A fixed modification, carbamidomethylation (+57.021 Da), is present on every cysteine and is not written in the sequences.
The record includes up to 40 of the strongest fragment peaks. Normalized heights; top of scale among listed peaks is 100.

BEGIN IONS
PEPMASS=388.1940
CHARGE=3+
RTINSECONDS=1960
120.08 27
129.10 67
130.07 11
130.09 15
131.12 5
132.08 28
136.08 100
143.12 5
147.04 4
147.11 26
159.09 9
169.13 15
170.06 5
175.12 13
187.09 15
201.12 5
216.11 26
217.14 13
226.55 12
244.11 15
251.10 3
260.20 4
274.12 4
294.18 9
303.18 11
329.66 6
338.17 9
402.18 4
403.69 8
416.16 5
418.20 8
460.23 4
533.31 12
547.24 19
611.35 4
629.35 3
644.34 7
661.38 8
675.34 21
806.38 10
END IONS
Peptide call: GWIMKEDAGR
Confidence in the match: high, 99%
Modifications: none; Calculated mass: 1161.5601 Da; Precursor mass error: +0.1 ppm; Protein match: Carbamate kinase (Ferpe_2062, H9UF15); Protein positions: 147-156; Organism: Fervidobacterium pennivorans; Order taken from the database: G1-W2, A8-G9
Annotation: 159.09 (immonium W); 175.12 (y1); 216.11 (a2); 244.11 (b2); 303.18 (y3); 329.66 (y6-NH3 2+); 338.17 (y6 2+); 403.69 (y7 2+); 418.20 (y4); 460.23 (y8 2+); 547.24 (y5); 675.34 (y6); 806.38 (y7)

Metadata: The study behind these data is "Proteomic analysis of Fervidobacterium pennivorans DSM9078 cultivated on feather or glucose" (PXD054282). The sample derives from Fervidobacterium pennivorans DSM 9078. The study asks which enzymes the thermophilic anaerobe Fervidobacterium pennivorans DSM 9078 uses to degrade chicken feather keratin. Cells were grown with feather or glucose as the sole carbon source, and both the cellular proteome and the exoproteome were analysed by label-free shotgun proteomics. Conditions of this sample: strain: DSM 9078; genome: CP003260. Digestion was done with trypsin. Acquisition was done on Orbitrap Exploris 480.